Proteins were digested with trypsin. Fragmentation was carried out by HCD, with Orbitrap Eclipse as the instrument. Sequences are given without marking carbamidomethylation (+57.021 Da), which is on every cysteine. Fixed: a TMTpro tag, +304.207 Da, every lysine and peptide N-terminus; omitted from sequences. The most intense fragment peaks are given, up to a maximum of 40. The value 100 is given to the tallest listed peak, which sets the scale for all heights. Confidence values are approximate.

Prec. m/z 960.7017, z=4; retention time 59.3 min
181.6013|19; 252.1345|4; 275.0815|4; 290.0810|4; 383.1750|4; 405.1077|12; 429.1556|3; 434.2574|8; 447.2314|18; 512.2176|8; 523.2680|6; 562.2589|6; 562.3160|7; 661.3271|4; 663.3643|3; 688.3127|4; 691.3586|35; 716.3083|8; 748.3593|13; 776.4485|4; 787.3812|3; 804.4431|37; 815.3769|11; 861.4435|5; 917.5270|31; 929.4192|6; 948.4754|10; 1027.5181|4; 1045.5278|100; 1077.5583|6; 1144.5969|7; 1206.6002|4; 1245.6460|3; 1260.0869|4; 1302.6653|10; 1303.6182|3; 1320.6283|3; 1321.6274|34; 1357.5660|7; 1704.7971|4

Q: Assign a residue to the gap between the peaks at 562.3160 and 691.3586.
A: The gap amounts to 129.0426; the matching residue is glutamate (E) at residue mass 129.0426.

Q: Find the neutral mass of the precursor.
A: Taking the proton mass 1.00728 off the m/z and then multiplying by 4 gives 3838.778 Da.

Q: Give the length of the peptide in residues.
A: It contains 32 residues.

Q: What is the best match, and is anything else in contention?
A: EQELLCEDPPGMEGFVNCQGTVPSLSVDSQGR, 99%

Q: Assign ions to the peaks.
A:
1045.5278 → y10
804.4431 → b4
691.3586 → b3
1321.6274 → b8
917.5270 → b5
447.2314 → y4
748.3593 → y7
405.1077 → internal CED
948.4754 → y9
1302.6653 → y13
512.2176 → internal PPGME
434.2574 → b1
562.3160 → b2
1144.5969 → y11
1077.5583 → b6
562.2589 → y5
523.2680 → y10++
861.4435 → y8
1206.6002 → b7
1260.0869 → y24++
1027.5181 → y10-H2O
275.0815 → internal NC
252.1345 → internal PPG
776.4485 → a4
661.3271 → y6
383.1750 → internal PPGM
1704.7971 → y16
290.0810 → internal CE
1245.6460 → y12
663.3643 → a3
1303.6182 → b8-H2O

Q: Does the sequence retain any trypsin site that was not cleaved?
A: None present.

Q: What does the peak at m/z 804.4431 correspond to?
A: What appears at m/z 804.4431 is b4, namely the first 4 residues (EQEL), charge 1+.